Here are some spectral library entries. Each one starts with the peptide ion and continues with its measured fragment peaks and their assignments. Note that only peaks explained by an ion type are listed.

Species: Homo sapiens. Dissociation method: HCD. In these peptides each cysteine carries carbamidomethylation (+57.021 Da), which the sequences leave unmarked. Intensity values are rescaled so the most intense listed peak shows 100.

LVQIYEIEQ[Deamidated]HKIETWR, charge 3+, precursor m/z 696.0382
110.072 14 imm. H
136.076 42 imm. Y
159.093 7 imm. W
175.119 17 y(1)
185.165 100 a(2)
213.161 19 b(2)
214.155 10 internal-QI-CO
228.135 16 internal-VQ
242.150 7 internal-QI
293.116 9 internal-YE
341.219 53 b(3)
462.248 35 y(3)
485.269 9 y(7)++
591.294 17 y(4)
619.319 17 b(10)-NH3++
670.858 52 y(10)++
704.376 20 y(5)
735.372 14 y(11)++
816.899 73 y(12)++
817.405 81 y(12)++ iso1
873.443 54 y(13)++
928.975 47 y(14)-NH3++
937.483 20 y(14)++
969.525 19 y(7)
Chance of being right: 99%

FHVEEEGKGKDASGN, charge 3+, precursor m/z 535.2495
120.081 20 imm. F
133.061 48 y(1)
145.061 5 internal-SG
173.056 20 y(2)-NH3
186.124 18 internal-GK
190.082 17 y(2)
201.123 14 internal-VE-CO
209.139 16 internal-HV-CO
229.118 15 internal-VE
237.134 15 internal-HV
241.082 5 internal-EE-H2O
257.139 33 a(2)
259.092 7 internal-EE
260.088 5 y(3)-NH3
277.114 7 y(3)
285.134 100 b(2)
358.159 6 internal-VEE
384.203 23 b(3)
417.211 5 y(9)++
486.227 13 y(14)+++
495.218 6 internal-HVEE
513.245 10 b(4)
546.255 6 y(11)++
610.770 5 y(12)++
631.268 10 y(7)-NH3
642.288 13 b(5)
648.294 22 y(7)
660.302 9 y(13)++
758.377 6 y(8)-H2O
771.333 4 b(6)
833.411 8 y(9)
Chance of being right: 99%

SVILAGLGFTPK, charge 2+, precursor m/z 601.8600
120.081 16 imm. F
129.102 15 y(1)-H2O
130.085 3 y(1)-NH3
143.117 5 internal-GL-CO
147.112 11 y(1)
157.133 5 internal-LA-CO
159.112 99 a(2)
171.112 7 internal-GL
185.128 7 internal-LA
187.107 100 b(2)
199.180 33 internal-IL-CO
226.154 12 y(2)-H2O
227.174 23 internal-IL
242.149 7 internal-LAG
244.165 63 y(2)
282.180 7 b(3)-H2O
298.211 3 internal-ILA
299.170 2 internal-AGLG
300.191 56 b(3)
306.144 2 internal-GFT
345.212 27 y(3)
355.234 3 internal-ILAG
385.277 2 a(4)
395.264 2 b(4)-H2O
413.275 8 b(4)
474.270 2 y(4)-H2O
523.318 2 b(6)-H2O
531.289 2 y(5)-H2O
549.302 19 y(5)
662.385 8 y(6)
701.390 5 y(7)-H2O
719.406 46 y(7)
772.431 9 y(8)-H2O
790.443 65 y(8)
903.525 41 y(9)
1016.605 17 y(10)
Chance of being right: 99%

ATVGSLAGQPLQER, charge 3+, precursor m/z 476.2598
101.071 7 imm. Q
129.066 8 internal-AG
145.097 9 a(2)
155.082 3 b(2)-H2O
158.092 2 y(1)-NH3
173.092 9 b(2)
173.128 5 internal-TV-CO
175.119 10 y(1)
183.149 6 internal-PL-CO
185.128 2 internal-LA
186.087 8 internal-GQ
201.123 5 internal-TV
211.144 3 internal-PL
226.118 3 internal-QP
240.134 6 internal-TVG-H2O
244.129 3 internal-VGS
254.150 7 b(3)-H2O
257.124 3 internal-AGQ
258.145 4 internal-TVG
304.161 4 y(2)
311.171 2 b(4)-H2O
321.682 20 y(5)++
329.182 7 b(4)
339.203 5 internal-QPL
376.706 2 y(6)-H2O++
398.207 3 b(5)-H2O
415.192 3 y(3)-NH3
432.220 19 y(3)
467.262 1 internal-QPLQ
468.244 2 internal-PLQE
501.306 2 a(6)
511.288 10 b(6)-H2O
529.298 4 b(6)
545.304 17 y(4)
582.323 7 b(7)-H2O
600.334 2 b(7)
625.331 5 y(5)-NH3
639.346 2 b(8)-H2O
642.356 100 y(5)
753.391 3 y(6)-NH3
770.415 2 y(6)
810.410 8 y(7)-NH3
827.436 14 y(7)
881.447 2 y(8)-NH3
898.474 9 y(8)
Chance of being right: 99%